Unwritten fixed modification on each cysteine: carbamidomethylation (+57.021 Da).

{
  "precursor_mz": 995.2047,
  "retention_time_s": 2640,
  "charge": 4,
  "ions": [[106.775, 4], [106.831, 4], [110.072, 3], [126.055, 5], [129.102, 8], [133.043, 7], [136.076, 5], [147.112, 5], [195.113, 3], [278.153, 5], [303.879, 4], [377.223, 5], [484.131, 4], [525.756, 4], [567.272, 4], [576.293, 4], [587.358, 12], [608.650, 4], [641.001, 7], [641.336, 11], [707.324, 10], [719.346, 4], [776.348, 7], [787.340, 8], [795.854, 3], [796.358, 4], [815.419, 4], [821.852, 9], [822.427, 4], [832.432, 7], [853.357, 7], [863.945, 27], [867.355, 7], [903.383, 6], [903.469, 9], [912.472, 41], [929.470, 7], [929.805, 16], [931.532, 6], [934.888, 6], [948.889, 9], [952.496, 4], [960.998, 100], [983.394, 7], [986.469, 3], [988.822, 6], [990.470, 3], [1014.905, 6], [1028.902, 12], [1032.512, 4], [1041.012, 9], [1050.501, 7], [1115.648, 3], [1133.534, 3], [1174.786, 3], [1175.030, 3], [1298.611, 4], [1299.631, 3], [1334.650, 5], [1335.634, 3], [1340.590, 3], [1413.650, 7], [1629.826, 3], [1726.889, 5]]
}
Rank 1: TLTHEHLAM(+15.99)TFDCCYCPPPPCQEAISKEPIVMK at M+1 [near certain, 99%]
PTMs: oxidation on M9
Share of listed intensity explained: 73%
Cleavages seen: 19 of 32
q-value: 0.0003
Taxon: Homo sapiens
Measured neutral mass: 3976.790 Da (M+1 peak)
Annotated peaks: immonium H 110.072 | y1-H2O 129.102 | immonium C(cam) 133.043 | immonium Y 136.076 | y1 147.112 | int PP 195.113 | y2 278.153 | y3 377.223 | int CCY 484.131 | b9(2+) 525.756 | b10-H2O(2+) 567.272 | y15(3+) 576.293 | y5 587.358 | y16(3+) 608.650 | y17(3+) 641.001 | y17(3+) M+1 641.336 | b12(2+) 707.324 | b6 719.346 | b13(2+) 787.340 | y14(2+) 815.419 | b7 832.432 | y15(2+) 863.945 | b14(2+) 867.355 | b8 903.469 | y16(2+) 912.472 | y8 931.532 | b15(2+) 948.889 | y17(2+) 960.998 | b16(2+) 1028.902 | y18(2+) 1041.012 | b9 1050.501 | y10 1115.648 | b10-H2O 1133.534 | b11 1298.611 | b12 1413.650 | y14 1629.826 | y15 1726.889

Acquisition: The origin of the sample is Homo sapiens. Sample conditions: material: right atrium biopsy; clinical group: mitral valve regurgitation; fraction: 10. The proteins were cleaved with trypsin. Acquisition details: instrument Q Exactive, fragmentation HCD.